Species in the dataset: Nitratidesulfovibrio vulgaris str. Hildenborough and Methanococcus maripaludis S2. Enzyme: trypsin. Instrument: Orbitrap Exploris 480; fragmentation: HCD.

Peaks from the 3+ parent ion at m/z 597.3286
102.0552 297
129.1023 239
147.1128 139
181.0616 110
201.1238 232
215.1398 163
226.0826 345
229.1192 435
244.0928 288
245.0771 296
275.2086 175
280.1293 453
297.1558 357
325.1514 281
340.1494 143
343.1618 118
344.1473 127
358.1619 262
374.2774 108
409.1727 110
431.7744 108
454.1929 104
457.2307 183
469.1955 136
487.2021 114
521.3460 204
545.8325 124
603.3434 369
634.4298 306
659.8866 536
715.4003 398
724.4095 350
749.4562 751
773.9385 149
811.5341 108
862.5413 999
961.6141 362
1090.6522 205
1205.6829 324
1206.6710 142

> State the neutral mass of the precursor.
1788.964 Da, calculated as (m/z − 1.00728) × 3.

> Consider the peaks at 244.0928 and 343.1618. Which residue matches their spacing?
The gap is 99.0690, which matches valine (V), residue mass 99.0684.

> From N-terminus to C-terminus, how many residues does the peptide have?
Residues: 15.

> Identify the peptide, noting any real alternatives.
ENVELDEVIDLFVKK
Probability correct: 99%

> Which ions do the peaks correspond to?
102.0552: a1, 129.1023: y1-H2O, 147.1128: y1, 201.1238: int(VE-CO), 226.0826: b2-H2O, 229.1192: int(VE), 244.0928: b2, 245.0771: int(DE), 275.2086: y2, 325.1514: b3-H2O, 340.1494: int(ELD-H2O), 343.1618: b3, 344.1473: int(DEV), 358.1619: int(ELD), 374.2774: y3, 431.7744: y7(2+), 454.1929: b4-H2O, 457.2307: int(VELD), 487.2021: int(ELDE), 521.3460: y4, 545.8325: y9(2+), 603.3434: y10(2+), 634.4298: y5, 659.8866: y11(2+), 715.4003: y12-H2O(2+), 724.4095: y12(2+), 749.4562: y6, 773.9385: y13(2+), 862.5413: y7, 961.6141: y8, 1090.6522: y9, 1205.6829: y10

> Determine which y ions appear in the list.
y1, y2, y3, y4, y5, y6, y7, y8, y9, y10, y11, y12 and y13.

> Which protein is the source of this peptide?
CBS domain (MMP1252, Q6LXU5, Methanococcus maripaludis), residues 97 to 111.